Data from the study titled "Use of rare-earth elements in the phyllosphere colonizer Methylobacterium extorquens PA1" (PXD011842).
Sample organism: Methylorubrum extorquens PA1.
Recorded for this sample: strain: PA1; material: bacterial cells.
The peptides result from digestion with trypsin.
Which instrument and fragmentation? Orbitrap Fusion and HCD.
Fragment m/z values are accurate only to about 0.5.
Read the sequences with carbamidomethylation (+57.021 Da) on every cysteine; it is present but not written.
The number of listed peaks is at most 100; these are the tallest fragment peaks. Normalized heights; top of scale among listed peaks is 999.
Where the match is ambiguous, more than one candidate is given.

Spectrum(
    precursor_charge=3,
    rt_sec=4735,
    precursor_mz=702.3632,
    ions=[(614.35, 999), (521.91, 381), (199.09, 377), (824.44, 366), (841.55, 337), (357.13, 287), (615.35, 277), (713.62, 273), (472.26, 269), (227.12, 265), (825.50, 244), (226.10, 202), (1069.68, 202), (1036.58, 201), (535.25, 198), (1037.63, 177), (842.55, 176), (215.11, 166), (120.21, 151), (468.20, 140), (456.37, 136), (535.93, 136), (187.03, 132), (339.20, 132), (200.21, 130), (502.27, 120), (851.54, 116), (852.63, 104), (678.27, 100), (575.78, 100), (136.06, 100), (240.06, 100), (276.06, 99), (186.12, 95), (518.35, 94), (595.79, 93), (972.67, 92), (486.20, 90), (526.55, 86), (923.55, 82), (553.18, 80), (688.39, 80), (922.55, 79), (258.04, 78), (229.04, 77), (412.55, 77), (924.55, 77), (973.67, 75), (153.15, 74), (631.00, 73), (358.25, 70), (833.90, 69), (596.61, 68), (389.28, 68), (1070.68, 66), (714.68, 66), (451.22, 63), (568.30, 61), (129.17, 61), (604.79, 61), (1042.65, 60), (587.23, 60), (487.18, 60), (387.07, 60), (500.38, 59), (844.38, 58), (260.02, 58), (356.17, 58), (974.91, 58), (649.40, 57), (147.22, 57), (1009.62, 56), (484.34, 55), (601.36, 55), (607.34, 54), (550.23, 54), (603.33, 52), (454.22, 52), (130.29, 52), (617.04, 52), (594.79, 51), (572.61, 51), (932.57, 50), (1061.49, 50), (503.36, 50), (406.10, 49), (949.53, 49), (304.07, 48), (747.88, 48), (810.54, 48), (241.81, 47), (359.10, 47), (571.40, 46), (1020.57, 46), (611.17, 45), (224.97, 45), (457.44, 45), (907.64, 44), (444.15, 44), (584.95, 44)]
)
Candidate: LIEQFGYANPMQVPQIEK
How sure: 0.99
Mods: none | Elemental formula: C96H149N23O28S | Monoisotopic mass: 2104.0663 Da | Error: +0.7 ppm | Share of listed intensity explained: 46% | Backbone bonds with an ion: 14 of 17 | From protein: Large ribosomal subunit protein uL5 (rplE, A0A1S1P4W9) | Residues: 25-42 | Protein's organism: Methylorubrum extorquens | Precursor neutral mass: 2104.068 Da | Residues the ladder does not order: F5-G6, P14-Q15
What each peak is:
ion	m/z
y5	614.35
a2	199.09
y7-NH3	824.44
y7	841.55
y5 isotope	615.35
y6	713.62
b2	227.12
y7-NH3 isotope	825.50
y9	1069.68
b9	1036.58
y9++	535.25
y7 isotope	842.55
Imm-F	120.21
a4	456.37
b7	851.54
Imm-Y	136.06
y2	276.06
y8	972.67
y9-H2O++	526.55
b6	688.39
b8	922.55
y3	389.28
y9 isotope	1070.68
y6 isotope	714.68
b3	356.17
y1	147.22
b4	484.34